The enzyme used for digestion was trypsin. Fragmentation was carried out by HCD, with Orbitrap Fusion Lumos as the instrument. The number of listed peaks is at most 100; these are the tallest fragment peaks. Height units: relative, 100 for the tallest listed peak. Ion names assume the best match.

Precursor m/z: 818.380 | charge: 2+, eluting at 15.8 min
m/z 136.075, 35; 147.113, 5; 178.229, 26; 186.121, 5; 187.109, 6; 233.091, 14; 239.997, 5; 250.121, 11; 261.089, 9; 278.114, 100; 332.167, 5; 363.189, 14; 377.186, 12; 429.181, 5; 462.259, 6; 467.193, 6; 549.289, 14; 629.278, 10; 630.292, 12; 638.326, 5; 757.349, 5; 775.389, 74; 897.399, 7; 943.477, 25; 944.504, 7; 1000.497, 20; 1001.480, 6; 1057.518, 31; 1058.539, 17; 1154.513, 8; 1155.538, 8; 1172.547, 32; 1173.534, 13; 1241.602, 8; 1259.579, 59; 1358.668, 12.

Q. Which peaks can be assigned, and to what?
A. y1 147.113, y3 363.189, y4 462.259, y5 549.289, y7 775.389, y9 943.477, y10 1000.497, y11 1057.518, y12 1172.547, y13 1259.579, y13++ 630.292, b2 278.114, b3 377.186, b2-NH3 261.089, a2 250.121, int(VS) 187.109, int(PESVTD) 629.278, imm(Y) 136.075

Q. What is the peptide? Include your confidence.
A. YNVSN[Deamidated]GGPAPESVTDK - 0.99

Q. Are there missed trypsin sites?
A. Zero missed sites.